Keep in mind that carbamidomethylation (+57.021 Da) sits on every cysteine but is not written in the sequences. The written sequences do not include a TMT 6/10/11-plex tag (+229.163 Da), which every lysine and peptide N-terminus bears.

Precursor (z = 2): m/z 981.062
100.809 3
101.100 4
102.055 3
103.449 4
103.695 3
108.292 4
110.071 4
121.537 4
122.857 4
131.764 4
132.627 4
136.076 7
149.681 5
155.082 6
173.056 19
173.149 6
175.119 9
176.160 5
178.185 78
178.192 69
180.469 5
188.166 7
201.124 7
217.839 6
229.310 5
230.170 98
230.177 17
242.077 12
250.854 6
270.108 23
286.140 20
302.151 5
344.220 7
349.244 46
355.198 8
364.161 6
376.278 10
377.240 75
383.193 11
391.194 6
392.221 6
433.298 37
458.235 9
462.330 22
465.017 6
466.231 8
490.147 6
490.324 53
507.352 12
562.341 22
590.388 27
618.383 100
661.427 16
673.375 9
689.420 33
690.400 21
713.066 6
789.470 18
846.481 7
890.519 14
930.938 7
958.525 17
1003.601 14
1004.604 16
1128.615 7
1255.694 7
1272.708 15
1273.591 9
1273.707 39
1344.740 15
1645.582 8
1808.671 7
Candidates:
1. FLQAPGDLTVQEGK (very strong)
Modifications: only the fixed ones; Neutral mass: 1960.109 Da; Termini: one end was not made by the enzyme; Stretches of unproven order: P5-D7
Peak annotations:
102.06	imm. E
155.08	int(PG)
173.06	int(GD)
201.12	int(TV)
230.17	tag ion
270.11	int(PGD)
286.14	int(GDL)
349.24	a1
376.28	y1
377.24	b1
383.19	int(PGDL)
433.30	y2
462.33	a2
490.32	b2
562.34	y3
590.39	a3
618.38	b3
661.43	a4
673.38	y4-NH3
689.42	b4
690.40	y4
789.47	y5
890.52	y6
958.53	b7
1003.60	y7
1004.60	y7 13C
1272.71	y10

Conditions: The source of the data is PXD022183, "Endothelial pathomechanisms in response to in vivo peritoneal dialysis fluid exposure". Organism(s): Homo sapiens. Digested with trypsin. Mass spectrometer Q Exactive, fragmentation HCD.